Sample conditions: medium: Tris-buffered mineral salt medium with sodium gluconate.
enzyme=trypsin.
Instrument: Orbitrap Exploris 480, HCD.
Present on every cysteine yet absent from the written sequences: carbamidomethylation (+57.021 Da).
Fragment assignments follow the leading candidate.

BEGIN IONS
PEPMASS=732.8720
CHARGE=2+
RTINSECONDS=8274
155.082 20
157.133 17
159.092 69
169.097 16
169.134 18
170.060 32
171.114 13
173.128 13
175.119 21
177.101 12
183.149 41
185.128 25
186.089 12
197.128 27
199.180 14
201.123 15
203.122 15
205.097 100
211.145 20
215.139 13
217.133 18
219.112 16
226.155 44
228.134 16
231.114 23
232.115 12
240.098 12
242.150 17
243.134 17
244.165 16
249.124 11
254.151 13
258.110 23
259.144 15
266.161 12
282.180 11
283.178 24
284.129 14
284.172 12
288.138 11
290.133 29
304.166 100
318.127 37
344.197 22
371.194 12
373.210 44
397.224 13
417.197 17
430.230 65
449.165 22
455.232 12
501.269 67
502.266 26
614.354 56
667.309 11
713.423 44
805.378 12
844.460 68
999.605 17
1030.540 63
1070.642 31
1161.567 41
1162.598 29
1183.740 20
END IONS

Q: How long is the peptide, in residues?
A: Residues: 13.

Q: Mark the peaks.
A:
b3 304.166
b2 205.097
imm(W) 159.092
y8 844.460
y5 501.269
y4 430.230
y9 1030.540
y6 614.354
int(PK) 226.155
y3 373.210
y7 713.423
y10 1161.567
int(MW) 318.127
int(MW-28) 290.133
int(IA) 185.128
int(GPK) 283.178
int(VM) 231.114
int(MWM) 449.165
int(GP) 155.082
int(IAG) 242.150
b4-18 417.197
int(IA-28) 157.133
int(VM-28) 203.122
a2 177.101
int(GVM) 288.138

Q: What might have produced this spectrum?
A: {"FGVMWMVIAGPKE": "secure, 99%"}

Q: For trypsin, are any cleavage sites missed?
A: Cleavage was missed after K12, for a total of 1.

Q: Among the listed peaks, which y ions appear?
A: y3, y4, y5, y6, y7, y8, y9 and y10.

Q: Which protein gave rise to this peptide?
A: PhnB-like domain-containing protein (Rmet_5925, Q1LAP2), residues 130 to 142.

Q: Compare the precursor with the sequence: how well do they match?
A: The calculated m/z is 732.8725, so the error is -0.7 ppm.